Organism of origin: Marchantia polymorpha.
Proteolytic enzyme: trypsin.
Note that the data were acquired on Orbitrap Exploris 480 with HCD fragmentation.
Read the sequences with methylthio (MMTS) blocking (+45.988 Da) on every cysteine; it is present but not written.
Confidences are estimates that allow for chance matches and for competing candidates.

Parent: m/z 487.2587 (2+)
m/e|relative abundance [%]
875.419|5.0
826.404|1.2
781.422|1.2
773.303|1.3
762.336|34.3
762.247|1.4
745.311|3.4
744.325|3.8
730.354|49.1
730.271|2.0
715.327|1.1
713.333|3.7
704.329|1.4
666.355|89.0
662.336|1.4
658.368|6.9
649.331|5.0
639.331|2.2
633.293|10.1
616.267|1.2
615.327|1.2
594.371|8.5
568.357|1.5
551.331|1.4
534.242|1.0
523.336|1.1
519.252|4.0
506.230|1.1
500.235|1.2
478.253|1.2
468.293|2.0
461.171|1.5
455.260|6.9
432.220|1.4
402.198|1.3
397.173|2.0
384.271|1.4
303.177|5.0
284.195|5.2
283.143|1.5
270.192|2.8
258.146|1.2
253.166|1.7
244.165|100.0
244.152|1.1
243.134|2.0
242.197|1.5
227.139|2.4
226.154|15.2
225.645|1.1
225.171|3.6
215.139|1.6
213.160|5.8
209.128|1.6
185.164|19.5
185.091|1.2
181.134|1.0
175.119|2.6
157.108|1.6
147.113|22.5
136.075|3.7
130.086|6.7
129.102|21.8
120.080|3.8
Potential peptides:
#1 RLPTM[+15.9949]DPK | firm
Precursor mass error: -3.5 ppm
Share of listed intensity explained: 67%
Order not fixed by the main ion series: R1-L2, P3-T4
Annotation:
244.165,y2
666.355,b6-CH4SO
730.354,b6
147.113,y1
129.102,y1-H2O
226.154,y2-H2O
455.260,prec-CH4SO 2+
130.086,y1-NH3
713.333,b6-NH3
270.192,b2
227.139,y2-NH3
468.293,b4
253.166,b2-NH3
242.197,a2
461.171,PTM[+15.9949]D internal
551.331,b5-CH4SO
704.329,y6
615.327,b5
478.253,prec-H2O 2+
225.645,b4-H2O 2+
506.230,y4